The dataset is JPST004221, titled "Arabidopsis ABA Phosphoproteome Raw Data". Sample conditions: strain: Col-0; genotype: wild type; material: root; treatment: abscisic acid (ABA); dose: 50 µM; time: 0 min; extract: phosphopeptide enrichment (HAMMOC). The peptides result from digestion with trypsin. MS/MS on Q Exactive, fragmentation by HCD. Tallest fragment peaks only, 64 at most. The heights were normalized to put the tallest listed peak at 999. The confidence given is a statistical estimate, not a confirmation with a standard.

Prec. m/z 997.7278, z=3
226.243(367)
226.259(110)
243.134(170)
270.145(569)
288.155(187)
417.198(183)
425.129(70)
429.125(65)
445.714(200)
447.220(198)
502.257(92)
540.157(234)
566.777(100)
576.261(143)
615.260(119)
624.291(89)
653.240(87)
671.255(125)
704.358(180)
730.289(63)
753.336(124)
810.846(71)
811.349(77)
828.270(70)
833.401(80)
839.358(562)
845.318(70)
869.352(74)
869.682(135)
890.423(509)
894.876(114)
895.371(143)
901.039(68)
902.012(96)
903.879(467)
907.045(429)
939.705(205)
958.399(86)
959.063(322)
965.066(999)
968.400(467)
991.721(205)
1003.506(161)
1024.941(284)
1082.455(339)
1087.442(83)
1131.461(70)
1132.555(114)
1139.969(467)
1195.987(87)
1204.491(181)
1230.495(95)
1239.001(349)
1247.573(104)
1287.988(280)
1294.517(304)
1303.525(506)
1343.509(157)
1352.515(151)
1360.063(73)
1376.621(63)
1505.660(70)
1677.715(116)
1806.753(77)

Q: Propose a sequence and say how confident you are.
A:
- SSIES[+79.9663]EDDLEEGDEEDEIGEKEGGEGK	99%

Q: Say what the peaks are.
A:
243.134	internal-IE
270.145	b3-H2O
288.155	b3
417.198	b4
445.714	y9^2
447.220	y5
502.257	y10^2
566.777	y11^2
576.261	y6
615.260	b6-H3PO4
624.291	y12^2
704.358	y7
730.289	b7-H3PO4
753.336	y14^2
810.846	y15^2
811.349	y15^2 M+1
828.270	b7
833.401	y8
839.358	y16^2
845.318	b8-H3PO4
890.423	y9
894.876	y17-H2O^2
895.371	y17-NH3^2
902.012	y24^3
903.879	y17^2
939.705	y25^3
958.399	b9-H3PO4
965.066	prec-H3PO4^3
968.400	y18^2
991.721	prec-H2O^3
1003.506	y10
1024.941	y19^2
1082.455	y20^2
1087.442	b10-H3PO4
1131.461	y21-NH3^2
1132.555	y11
1139.969	y21^2
1195.987	y22-NH3^2
1204.491	y22^2
1239.001	y23-H3PO4^2
1247.573	y12
1287.988	y23^2
1303.525	y24-H3PO4^2
1343.509	y24-H2O^2
1352.515	y24^2
1360.063	y25-H3PO4^2
1376.621	y13
1505.660	y14
1677.715	y16
1806.753	y17